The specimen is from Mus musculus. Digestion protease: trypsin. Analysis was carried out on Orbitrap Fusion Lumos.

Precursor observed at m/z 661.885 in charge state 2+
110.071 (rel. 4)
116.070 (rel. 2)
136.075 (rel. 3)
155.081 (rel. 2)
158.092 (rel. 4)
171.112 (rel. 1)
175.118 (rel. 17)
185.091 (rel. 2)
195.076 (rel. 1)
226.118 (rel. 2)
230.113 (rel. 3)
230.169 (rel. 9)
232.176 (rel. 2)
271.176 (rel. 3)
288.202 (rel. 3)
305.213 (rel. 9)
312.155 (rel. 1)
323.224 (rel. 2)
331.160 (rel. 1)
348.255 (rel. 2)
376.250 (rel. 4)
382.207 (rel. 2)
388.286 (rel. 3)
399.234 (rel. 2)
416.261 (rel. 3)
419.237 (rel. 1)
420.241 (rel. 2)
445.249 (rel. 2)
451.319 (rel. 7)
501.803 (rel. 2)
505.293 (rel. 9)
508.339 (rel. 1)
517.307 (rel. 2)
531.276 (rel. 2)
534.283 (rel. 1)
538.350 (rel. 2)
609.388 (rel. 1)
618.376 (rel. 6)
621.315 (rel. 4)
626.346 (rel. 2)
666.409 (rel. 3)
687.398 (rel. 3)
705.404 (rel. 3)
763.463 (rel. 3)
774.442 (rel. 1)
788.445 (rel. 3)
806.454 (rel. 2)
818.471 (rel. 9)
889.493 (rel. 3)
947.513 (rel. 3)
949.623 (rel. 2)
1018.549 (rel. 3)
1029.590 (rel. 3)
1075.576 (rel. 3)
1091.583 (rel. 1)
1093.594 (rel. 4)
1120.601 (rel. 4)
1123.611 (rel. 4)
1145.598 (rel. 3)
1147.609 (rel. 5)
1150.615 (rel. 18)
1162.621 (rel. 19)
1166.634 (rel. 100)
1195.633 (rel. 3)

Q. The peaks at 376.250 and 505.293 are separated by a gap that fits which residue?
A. Taking the difference yields 129.043, in agreement with glutamate (E), residue mass 129.043.

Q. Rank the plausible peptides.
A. [+304.2071]-AEISTTQLR
Assignment confidence: 99%

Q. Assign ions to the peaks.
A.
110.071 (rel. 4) [unknown]
116.070 (rel. 2) [unknown]
136.075 (rel. 3) [unknown]
155.081 (rel. 2) [unknown]
158.092 (rel. 4) [y1-NH3]
171.112 (rel. 1) [unknown]
175.118 (rel. 17) [y1]
185.091 (rel. 2) [unknown]
195.076 (rel. 1) [unknown]
226.118 (rel. 2) [unknown]
230.113 (rel. 3) [unknown]
230.169 (rel. 9) [unknown]
232.176 (rel. 2) [unknown]
271.176 (rel. 3) [y2-NH3]
288.202 (rel. 3) [y2]
305.213 (rel. 9) [whole tag]
312.155 (rel. 1) [unknown]
323.224 (rel. 2) [unknown]
331.160 (rel. 1) [int(TTQ)]
348.255 (rel. 2) [a1]
376.250 (rel. 4) [b1]
382.207 (rel. 2) [unknown]
388.286 (rel. 3) [unknown]
399.234 (rel. 2) [y3-NH3]
416.261 (rel. 3) [y3]
419.237 (rel. 1) [unknown]
420.241 (rel. 2) [unknown]
445.249 (rel. 2) [unknown]
451.319 (rel. 7) [unknown]
501.803 (rel. 2) [unknown]
505.293 (rel. 9) [b2]
508.339 (rel. 1) [unknown]
517.307 (rel. 2) [y4]
531.276 (rel. 2) [unknown]
534.283 (rel. 1) [unknown]
538.350 (rel. 2) [unknown]
609.388 (rel. 1) [unknown]
618.376 (rel. 6) [b3]
621.315 (rel. 4) [unknown]
626.346 (rel. 2) [unknown]
666.409 (rel. 3) [unknown]
687.398 (rel. 3) [b4-H2O]
705.404 (rel. 3) [b4]
763.463 (rel. 3) [unknown]
774.442 (rel. 1) [unknown]
788.445 (rel. 3) [b5-H2O]
806.454 (rel. 2) [b5]
818.471 (rel. 9) [y7]
889.493 (rel. 3) [b6-H2O]
947.513 (rel. 3) [y8]
949.623 (rel. 2) [unknown]
1018.549 (rel. 3) [unknown]
1029.590 (rel. 3) [unknown]
1075.576 (rel. 3) [unknown]
1091.583 (rel. 1) [unknown]
1093.594 (rel. 4) [unknown]
1120.601 (rel. 4) [unknown]
1123.611 (rel. 4) [unknown]
1145.598 (rel. 3) [unknown]
1147.609 (rel. 5) [unknown]
1150.615 (rel. 18) [unknown]
1162.621 (rel. 19) [unknown]
1166.634 (rel. 100) [unknown]
1195.633 (rel. 3) [unknown]

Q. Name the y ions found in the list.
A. y1, y2, y3, y4, y7 and y8.

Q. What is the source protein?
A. Protein WWC2 (Wwc2, Q6NXJ0), residues 166 to 174.

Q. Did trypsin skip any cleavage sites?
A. No site was missed.